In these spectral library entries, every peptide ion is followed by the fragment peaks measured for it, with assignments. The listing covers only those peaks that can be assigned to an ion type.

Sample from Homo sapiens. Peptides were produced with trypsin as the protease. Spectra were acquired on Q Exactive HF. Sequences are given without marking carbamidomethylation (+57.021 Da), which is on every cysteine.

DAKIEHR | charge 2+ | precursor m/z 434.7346
110.072 : 11 Imm-H
159.077 : 14 a2+
175.120 : 52 y1+
312.177 : 58 y2+
341.702 : 35 y5++
410.241 : 12 b4-H2O+
441.219 : 47 y3+
554.303 : 100 y4+
Estimated probability: 99%

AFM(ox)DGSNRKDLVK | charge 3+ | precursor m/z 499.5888
120.081 : 100 Imm-F
129.102 : 33 y1-H2O+
130.087 : 23 y1-NH3+
147.113 : 31 y1+
191.118 : 63 a2+
219.113 : 11 b2+
246.182 : 8 y2+
359.265 : 4 y3+
508.796 : 20 y9++
566.309 : 14 y10++
607.828 : 25 y11-CH4SO++
639.827 : 14 y11++
Estimated probability: 99%

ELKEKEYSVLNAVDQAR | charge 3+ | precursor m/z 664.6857
102.055 : 7 a1+
136.075 : 52 Imm-Y
158.092 : 7 y1-NH3+
159.112 : 9 SV-CO internal
175.118 : 29 y1+
187.108 : 6 SV internal
215.138 : 35 a2+
228.134 : 7 LN internal
374.213 : 55 y3+
482.258 : 6 b4-H2O+
489.240 : 60 y4+
588.307 : 59 y5+
659.345 : 68 y6+
756.361 : 23 y7-NH3+
773.391 : 100 y7+
886.471 : 44 y8+
985.534 : 6 y9+
Estimated probability: 99%

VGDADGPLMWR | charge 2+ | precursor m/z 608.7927
129.102 : 15 a2+
157.097 : 19 b2+
159.076 : 8 DA-CO internal
173.056 : 4 GD internal
175.118 : 18 y1+
187.071 : 8 DA internal
244.092 : 4 GDA internal
272.124 : 33 b3+
302.099 : 2 DAD internal
344.171 : 2 y2-NH3+
359.116 : 4 GDAD internal
361.197 : 15 y2+
492.238 : 19 y3+
605.326 : 3 y4+
702.377 : 26 y5+
759.396 : 100 y6+
856.411 : 2 y7-H2O+
874.417 : 31 y7+
945.466 : 19 y8+
1099.507 : 4 y10-H2O+
1117.508 : 25 y10+
Estimated probability: 99%

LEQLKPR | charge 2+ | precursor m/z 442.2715
101.072 : 49 Imm-Q
102.055 : 14 Imm-E
112.087 : 7 Imm-R-NH3
175.119 : 100 y1+
215.139 : 90 a2+
243.133 : 29 b2+
255.145 : 12 y2-NH3+
272.172 : 72 y2+
312.695 : 40 y5-NH3++
371.191 : 15 b3+
376.723 : 37 y6-H2O++
385.728 : 33 y6++
400.264 : 33 y3+
513.351 : 77 y4+
624.378 : 26 y5-NH3+
641.412 : 98 y5+
770.448 : 41 y6+
Estimated probability: 99%

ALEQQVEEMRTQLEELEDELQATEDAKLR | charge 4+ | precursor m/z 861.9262
101.072 : 21 Imm-Q
102.056 : 27 Imm-E
157.134 : 100 a2+
175.120 : 16 y1+
185.129 : 68 b2+
200.140 : 3 y3-NH3++
212.104 : 5 TQ-H2O internal
215.140 : 13 LE-CO internal
225.124 : 5 LE-H2O internal
230.115 : 3 TQ internal
240.098 : 40 EQ-H2O internal
241.082 : 5 EE-H2O internal
242.151 : 6 QL internal
243.135 : 18 LE internal
245.077 : 16 ED internal
257.124 : 13 QQ internal
258.109 : 19 EQ internal
259.093 : 4 EE internal
288.203 : 12 y2+
314.171 : 11 b3+
354.168 : 6 LEE-H2O internal
358.162 : 13 VEE internal
372.176 : 4 LEE internal
374.119 : 11 EDE internal
416.297 : 4 y3+
416.728 : 6 y7++
442.228 : 6 b4+
452.249 : 6 y8++
487.333 : 26 y4+
507.274 : 3 y9-H2O++
507.766 : 15 y9-NH3++
516.282 : 7 y9++
570.284 : 4 b5+
572.824 : 4 y10++
602.366 : 25 y5+
694.851 : 5 y12++
731.411 : 27 y6+
759.381 : 7 y13++
815.906 : 5 y14++
832.452 : 51 y7+
903.488 : 79 y8+
959.142 : 4 y24+++
1001.496 : 4 y17++
1013.542 : 5 y9-H2O+
1014.518 : 17 y9-NH3+
1031.552 : 59 y9+
1144.624 : 18 y10+
1273.667 : 7 y11+
1388.662 : 17 y23++
Estimated probability: 99%